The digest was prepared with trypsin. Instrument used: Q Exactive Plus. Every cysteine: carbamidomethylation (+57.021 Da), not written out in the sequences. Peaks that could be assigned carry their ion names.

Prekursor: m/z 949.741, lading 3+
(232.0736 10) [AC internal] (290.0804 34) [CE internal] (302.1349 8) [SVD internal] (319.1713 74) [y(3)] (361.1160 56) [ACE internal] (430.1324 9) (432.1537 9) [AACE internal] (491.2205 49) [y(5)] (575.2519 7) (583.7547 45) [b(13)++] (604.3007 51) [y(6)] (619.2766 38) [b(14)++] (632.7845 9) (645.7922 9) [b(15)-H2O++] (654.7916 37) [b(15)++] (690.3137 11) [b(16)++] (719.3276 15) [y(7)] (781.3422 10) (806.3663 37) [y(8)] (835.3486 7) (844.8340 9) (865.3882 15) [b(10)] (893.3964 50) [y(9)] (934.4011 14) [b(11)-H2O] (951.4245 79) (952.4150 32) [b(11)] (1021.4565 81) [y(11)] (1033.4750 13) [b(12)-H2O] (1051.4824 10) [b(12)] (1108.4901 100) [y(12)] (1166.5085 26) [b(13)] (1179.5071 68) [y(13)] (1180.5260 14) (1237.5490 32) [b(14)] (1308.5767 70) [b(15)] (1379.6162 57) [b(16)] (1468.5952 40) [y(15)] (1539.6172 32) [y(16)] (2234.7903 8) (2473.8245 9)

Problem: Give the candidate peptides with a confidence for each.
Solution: GGASHPASAESVDAAACEASAGSSDLGDGSR
Match probability: 98%

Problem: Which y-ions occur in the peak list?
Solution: y3, y5, y6, y7, y8, y9, y11, y12, y13, y15 and y16.

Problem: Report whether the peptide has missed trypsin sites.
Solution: None.

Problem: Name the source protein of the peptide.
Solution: Uncharacterized protein (TGGT1_244690, S7VMU7), residues 124 to 154.